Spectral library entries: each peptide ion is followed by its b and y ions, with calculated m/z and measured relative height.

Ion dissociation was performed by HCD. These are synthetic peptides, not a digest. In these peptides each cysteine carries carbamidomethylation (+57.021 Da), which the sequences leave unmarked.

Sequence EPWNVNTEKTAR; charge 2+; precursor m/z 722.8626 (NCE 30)
175.119; 120 <y1>
227.103; 50 <b2>
246.156; 70 <y2>
347.204; 140 <y3>
413.182; 30 <b3>
459.754; 30 <y8 2+>
475.299; 150 <y4>
516.775; 180 <y9 2+>
527.225; 20 <b4>
604.341; 140 <y5>
609.815; 270 <y10 2+>
626.293; 30 <b5>
658.341; 310 <y11 2+>
819.432; 999 <y7>
841.384; 20 <b7>
918.500; 420 <y8>
1032.543; 380 <y9>
1218.623; 200 <y10>

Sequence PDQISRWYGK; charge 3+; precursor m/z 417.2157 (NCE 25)
147.113; 75 <y1>
204.134; 100 <y2>
213.087; 125 <b2>
341.146; 75 <b3>
349.185; 25 <b6 2+>
367.198; 25 <y3>
398.709; 50 <y6 2+>
442.225; 25 <b7 2+>
455.251; 100 <y7 2+>
519.280; 275 <y8 2+>
552.267; 50 <b9 2+>
576.793; 999 <y9 2+>
796.410; 75 <y6>
909.494; 50 <y7>

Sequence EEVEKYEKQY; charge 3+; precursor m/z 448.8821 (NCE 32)
182.081; 999 <y1>
259.092; 170 <b2>
310.140; 290 <y2>
429.721; 430 <y6 2+>
438.235; 569 <y3>
494.243; 310 <y7 2+>
543.777; 330 <y8 2+>
567.277; 320 <y4>
730.341; 470 <y5>
858.436; 280 <y6>
987.478; 80 <y7>

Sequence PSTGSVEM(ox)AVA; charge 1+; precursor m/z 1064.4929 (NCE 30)
286.140; 90 <b3>
343.161; 210 <b4>
430.193; 629 <b5>
529.262; 639 <b6>
658.304; 829 <b7>
805.340; 539 <b8>
876.377; 999 <b9>
975.445; 709 <b10>

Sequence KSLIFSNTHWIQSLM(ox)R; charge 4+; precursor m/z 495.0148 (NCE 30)
175.119; 230 <y1>
322.154; 410 <y2>
329.218; 280 <b3>
435.238; 210 <y3>
442.302; 999 <b4>
514.780; 290 <b9 2+>
522.270; 979 <y4>
543.779; 160 <y8 2+>
589.371; 220 <b5>
594.303; 240 <y9 2+>
607.819; 589 <b10 2+>
650.329; 180 <y5>
651.325; 230 <y10 2+>
664.362; 340 <b11 2+>
694.841; 330 <y11 2+>
728.391; 160 <b12 2+>
763.413; 200 <y6>
768.375; 50 <y12 2+>
949.492; 80 <y7>
1028.552; 130 <b9>